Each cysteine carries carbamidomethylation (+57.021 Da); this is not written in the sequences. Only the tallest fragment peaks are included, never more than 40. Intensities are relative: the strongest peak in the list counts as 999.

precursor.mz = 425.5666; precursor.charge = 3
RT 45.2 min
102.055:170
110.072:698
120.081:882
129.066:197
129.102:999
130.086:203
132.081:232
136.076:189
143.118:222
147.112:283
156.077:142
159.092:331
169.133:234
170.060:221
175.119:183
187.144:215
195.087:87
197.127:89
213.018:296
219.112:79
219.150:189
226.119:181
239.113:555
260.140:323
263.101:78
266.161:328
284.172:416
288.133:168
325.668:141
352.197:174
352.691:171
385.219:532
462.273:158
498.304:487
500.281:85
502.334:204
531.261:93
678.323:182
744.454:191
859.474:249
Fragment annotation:
110.072	imm. H
120.081	imm. F
129.102	y1-H2O
130.086	y1-NH3
147.112	y1
159.092	imm. W
239.113	int TH
260.140	a2
263.101	int DF
266.161	y2-H2O
284.172	y2
288.133	b2
352.197	int ITH
385.219	y3
498.304	y4
531.261	b4
678.323	b5
744.454	y6
859.474	y7
Plausible peptides:
- TWKDFVITHK	99%
Modifications: none | Formula: C61H91N15O15 | Error: -3.1 ppm | Cleavages seen: 8 of 9 | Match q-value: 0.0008 | Protein: VWFD domain-containing protein (DPMN_105036, A0A9D4H8U5) | Position in protein: 411-420 | Precursor neutral mass: 1273.678 Da

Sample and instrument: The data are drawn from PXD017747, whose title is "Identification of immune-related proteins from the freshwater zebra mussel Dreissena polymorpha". Organism: Dreissena polymorpha. Cleaved with trypsin. What were the spectra measured on? Q Exactive HF.